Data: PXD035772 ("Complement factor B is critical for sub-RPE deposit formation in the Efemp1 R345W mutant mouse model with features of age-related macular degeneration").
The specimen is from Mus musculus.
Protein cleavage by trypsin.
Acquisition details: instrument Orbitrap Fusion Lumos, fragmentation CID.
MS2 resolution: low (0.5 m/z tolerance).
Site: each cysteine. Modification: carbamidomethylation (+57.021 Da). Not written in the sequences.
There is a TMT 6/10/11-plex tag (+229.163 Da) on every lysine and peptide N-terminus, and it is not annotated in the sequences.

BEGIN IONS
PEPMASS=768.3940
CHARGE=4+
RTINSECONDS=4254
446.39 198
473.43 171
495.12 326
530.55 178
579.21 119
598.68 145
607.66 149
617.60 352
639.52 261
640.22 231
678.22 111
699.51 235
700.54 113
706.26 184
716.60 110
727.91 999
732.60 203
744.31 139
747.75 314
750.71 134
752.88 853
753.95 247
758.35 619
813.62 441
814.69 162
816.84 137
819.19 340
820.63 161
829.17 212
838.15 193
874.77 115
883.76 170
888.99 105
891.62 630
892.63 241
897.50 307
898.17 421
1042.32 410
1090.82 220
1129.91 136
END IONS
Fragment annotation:
473.43  y2 +PK
530.55  y3 +G
617.60  y4 +S
716.60  y5 +V
813.62  y6 +P
1042.32  y18++
1090.82  y19++ +P
891.62  b6
446.39  b6++
495.12  b7++ +P
579.21  b9++ +PA
897.50  b15++
1129.91  b19++
819.19  b21+++ +PV
639.52  b4-H2O or y10++
829.17  y13++ or b14++
814.69  y6 M+1
892.63  b6 M+1
Candidates:
* REAAYAPPASGNQNHPGM[+15.9949]YPVSGPK (90%)
Elemental formula: C129[13C]8H210N36[15N]2O40S; Calculated mass: 3069.5496 Da; Error: -0.9 ppm; Matched intensity: 45%; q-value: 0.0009; From protein: Lipoma-preferred partner homolog (Lpp, Q8BFW7); Residues: 329-353